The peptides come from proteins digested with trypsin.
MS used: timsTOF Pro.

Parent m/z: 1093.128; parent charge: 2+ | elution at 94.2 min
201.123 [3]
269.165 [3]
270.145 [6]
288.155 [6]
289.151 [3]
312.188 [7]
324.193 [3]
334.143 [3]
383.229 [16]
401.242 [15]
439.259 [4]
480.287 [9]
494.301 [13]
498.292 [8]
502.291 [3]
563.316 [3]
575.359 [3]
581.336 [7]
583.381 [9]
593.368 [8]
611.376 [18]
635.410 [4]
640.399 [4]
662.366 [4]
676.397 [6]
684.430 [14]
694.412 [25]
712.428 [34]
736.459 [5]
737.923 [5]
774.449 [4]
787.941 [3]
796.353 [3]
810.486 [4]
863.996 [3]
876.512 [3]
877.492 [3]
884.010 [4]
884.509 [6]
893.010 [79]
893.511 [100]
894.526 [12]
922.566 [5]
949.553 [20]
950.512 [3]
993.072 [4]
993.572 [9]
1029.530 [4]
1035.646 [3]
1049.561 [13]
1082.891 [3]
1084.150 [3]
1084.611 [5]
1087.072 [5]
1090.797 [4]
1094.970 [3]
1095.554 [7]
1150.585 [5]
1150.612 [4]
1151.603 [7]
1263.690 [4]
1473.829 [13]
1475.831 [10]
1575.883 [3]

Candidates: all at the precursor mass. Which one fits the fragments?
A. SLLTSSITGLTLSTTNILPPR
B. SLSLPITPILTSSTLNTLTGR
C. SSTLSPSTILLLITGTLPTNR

B. Matched b and y ions by option: 4 for A, 17 for B and 0 for C.

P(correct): 0.99
Annotation: b2+ (201.123); b3-H2O+ (270.145); b3+ (288.155); b4-H2O+ (383.229); b4+ (401.242); b5-H2O+ (480.287); b5+ (498.292); a6+ (583.381); b6-H2O+ (593.368); b6+ (611.376); int. PITPIL (635.410); a7+ (684.430); b7-H2O+ (694.412); b7+ (712.428); y7+ (774.449); y15++ (787.941); y17-H2O++ (884.010); y17-H2O++ 13C (884.509); y17++ (893.010); y17++ 13C (893.511); b9+ (922.566); y18++ (949.553); y19++ (993.072); y19++ 13C (993.572); b10+ (1035.646); y10+ (1049.561); precursor-NH3++ (1084.611); y11+ (1150.612); y12+ (1263.690); y14+ (1473.829)